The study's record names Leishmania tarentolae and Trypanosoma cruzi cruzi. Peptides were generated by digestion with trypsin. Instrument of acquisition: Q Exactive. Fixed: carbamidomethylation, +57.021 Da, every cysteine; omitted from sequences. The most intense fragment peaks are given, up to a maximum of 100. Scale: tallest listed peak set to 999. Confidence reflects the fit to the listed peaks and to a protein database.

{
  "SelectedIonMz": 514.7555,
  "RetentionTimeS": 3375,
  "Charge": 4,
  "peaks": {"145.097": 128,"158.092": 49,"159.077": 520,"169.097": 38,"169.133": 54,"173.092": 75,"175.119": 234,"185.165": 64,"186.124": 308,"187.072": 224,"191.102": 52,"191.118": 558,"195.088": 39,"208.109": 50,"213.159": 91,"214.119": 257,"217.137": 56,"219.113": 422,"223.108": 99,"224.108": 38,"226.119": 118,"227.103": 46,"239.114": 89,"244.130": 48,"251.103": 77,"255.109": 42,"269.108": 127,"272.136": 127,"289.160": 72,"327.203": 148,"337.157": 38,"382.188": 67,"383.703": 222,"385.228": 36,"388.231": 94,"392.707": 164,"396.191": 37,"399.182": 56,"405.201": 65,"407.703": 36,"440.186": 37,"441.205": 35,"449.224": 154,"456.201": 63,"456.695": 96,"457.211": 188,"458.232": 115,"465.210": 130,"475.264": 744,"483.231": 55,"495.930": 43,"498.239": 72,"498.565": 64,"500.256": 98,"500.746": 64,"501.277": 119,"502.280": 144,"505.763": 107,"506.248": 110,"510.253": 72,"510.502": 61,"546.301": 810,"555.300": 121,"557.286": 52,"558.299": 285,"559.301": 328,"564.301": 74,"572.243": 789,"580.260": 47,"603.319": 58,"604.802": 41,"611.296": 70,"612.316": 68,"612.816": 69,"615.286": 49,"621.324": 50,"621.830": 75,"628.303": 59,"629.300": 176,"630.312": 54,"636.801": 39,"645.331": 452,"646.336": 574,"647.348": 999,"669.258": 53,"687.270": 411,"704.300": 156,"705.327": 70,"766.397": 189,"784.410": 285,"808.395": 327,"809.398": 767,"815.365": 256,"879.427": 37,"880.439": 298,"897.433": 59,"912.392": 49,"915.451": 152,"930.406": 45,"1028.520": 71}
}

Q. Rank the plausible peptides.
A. DANRDDKNVLMHTASVNR, 99%

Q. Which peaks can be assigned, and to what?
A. 145.097 = internal-TA-CO, 158.092 = y(1)-NH3, 159.077 = a(2), 173.092 = internal-TA, 175.119 = y(1), 185.165 = internal-VL-CO, 186.124 = internal-NV-CO, 187.072 = b(2), 213.159 = internal-VL, 214.119 = internal-NV, 239.114 = internal-HT, 244.130 = internal-DK, 269.108 = internal-MH, 272.136 = y(2)-NH3, 289.160 = y(2), 327.203 = internal-NVL, 382.188 = internal-LMH, 383.703 = y(7)-H2O²⁺, 388.231 = y(3), 392.707 = y(7)²⁺, 399.182 = b(7)-H2O²⁺, 440.186 = b(4)-NH3, 449.224 = y(8)-H2O²⁺, 456.201 = b(8)-H2O²⁺, 456.695 = b(8)-NH3²⁺, 457.211 = b(4), 458.232 = y(8)²⁺, 465.210 = b(8)²⁺, 475.264 = y(4), 505.763 = y(9)-H2O²⁺, 506.248 = y(9)-NH3²⁺, 510.253 = precursor-H2O⁴⁺, 510.502 = precursor-NH3⁴⁺, 546.301 = y(5), 555.300 = y(10)-H2O²⁺, 564.301 = y(10)²⁺, 572.243 = b(5), 612.316 = y(11)-H2O²⁺, 612.816 = y(11)-NH3²⁺, 621.324 = y(11)²⁺, 621.830 = y(11)²⁺ M+1, 628.303 = b(11)-NH3²⁺, 630.312 = y(6)-NH3, 636.801 = b(11)²⁺, 647.348 = y(6), 669.258 = b(6)-H2O, 687.270 = b(6), 705.327 = b(12)²⁺, 766.397 = y(7)-H2O, 784.410 = y(7), 815.365 = b(7), 897.433 = y(8)-H2O, 912.392 = b(8)-NH3, 915.451 = y(8), 1028.520 = y(9)

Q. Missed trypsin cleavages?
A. 2 in total, after R4 and K7.